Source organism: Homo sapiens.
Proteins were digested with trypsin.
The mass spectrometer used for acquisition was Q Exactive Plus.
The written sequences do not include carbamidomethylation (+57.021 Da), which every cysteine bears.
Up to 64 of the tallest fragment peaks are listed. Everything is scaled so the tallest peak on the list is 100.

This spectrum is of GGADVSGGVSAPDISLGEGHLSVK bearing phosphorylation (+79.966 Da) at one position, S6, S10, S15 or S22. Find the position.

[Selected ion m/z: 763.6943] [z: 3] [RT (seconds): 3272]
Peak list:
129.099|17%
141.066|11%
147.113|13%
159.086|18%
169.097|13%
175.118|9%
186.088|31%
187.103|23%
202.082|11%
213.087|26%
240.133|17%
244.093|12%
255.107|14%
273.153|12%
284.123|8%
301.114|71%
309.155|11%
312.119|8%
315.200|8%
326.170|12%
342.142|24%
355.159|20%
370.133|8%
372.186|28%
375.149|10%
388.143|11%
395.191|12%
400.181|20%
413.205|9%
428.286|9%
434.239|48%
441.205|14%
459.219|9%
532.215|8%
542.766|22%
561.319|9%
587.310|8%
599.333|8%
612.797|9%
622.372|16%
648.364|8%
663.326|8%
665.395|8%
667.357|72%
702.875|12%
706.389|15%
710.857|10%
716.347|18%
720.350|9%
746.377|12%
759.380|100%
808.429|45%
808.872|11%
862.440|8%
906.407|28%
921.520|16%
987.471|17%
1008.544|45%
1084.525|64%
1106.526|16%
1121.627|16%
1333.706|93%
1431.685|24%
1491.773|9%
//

S22 accounts for y5 at 663.326, y6 at 720.350 and y8 at 906.407, which S15 cannot do. Looking at y13^2 at 716.347, y8 at 906.407 and y13 at 1431.685, the match is with S22, not with S10. Ion evidence (y13^2 at 716.347, y8 at 906.407 and y13 at 1431.685) fits S22, not S6. S22 is the site: GGADVSGGVSAPDISLGEGHLS[Phospho]VK.

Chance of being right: 0.99
Fragment ions:
m/z 147.113: y1
m/z 169.097: int(AP)
m/z 186.088: b3
m/z 202.082: int(SGG)
m/z 213.087: int(PD)
m/z 244.093: int(GAD)
m/z 284.123: int(APD)
m/z 301.114: b4
m/z 315.200: y3-98
m/z 326.170: int(PDI)
m/z 372.186: a5
m/z 400.181: b5
m/z 413.205: int(PDIS)
m/z 428.286: y4-98
m/z 561.319: y11-98^2
m/z 622.372: y6-98
m/z 663.326: y5
m/z 667.357: y13-98^2
m/z 702.875: y14-98^2
m/z 716.347: y13^2
m/z 720.350: y6
m/z 808.429: y8-98
m/z 906.407: y8
m/z 921.520: y9-98
m/z 1008.544: y10-98
m/z 1106.526: y10
m/z 1121.627: y11-98
m/z 1333.706: y13-98
m/z 1431.685: y13
m/z 1491.773: y15-98